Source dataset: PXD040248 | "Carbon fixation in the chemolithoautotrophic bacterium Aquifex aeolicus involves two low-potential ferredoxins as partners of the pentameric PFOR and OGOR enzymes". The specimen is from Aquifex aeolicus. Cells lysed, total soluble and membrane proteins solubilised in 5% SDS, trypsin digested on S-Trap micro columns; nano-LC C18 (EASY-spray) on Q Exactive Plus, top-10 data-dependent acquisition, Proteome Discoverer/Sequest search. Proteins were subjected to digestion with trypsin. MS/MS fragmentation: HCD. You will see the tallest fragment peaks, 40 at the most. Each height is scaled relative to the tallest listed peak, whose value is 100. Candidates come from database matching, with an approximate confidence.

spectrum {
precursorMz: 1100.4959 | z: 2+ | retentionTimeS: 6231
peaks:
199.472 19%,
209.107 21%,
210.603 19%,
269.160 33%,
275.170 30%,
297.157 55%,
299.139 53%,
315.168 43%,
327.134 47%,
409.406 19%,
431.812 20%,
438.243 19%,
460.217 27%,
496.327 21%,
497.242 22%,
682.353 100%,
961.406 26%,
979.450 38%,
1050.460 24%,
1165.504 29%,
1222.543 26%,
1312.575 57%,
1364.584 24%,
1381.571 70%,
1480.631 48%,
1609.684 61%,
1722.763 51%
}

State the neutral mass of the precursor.
The neutral mass is 2198.977 Da, from (m/z − 1.00728) × 2.

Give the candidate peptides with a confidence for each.
GGTVYLEVC[Carbamidomethyl]NQC[Carbamidomethyl]HPFYAGK
Certainty: confident

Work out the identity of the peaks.
  275.17 y3
  682.35 y6
  1480.63 y12
  1609.68 y13
  1722.76 y14
  315.17 b4
  979.45 b9
  1381.57 b12
  297.16 b4-H2O
  460.22 b5-H2O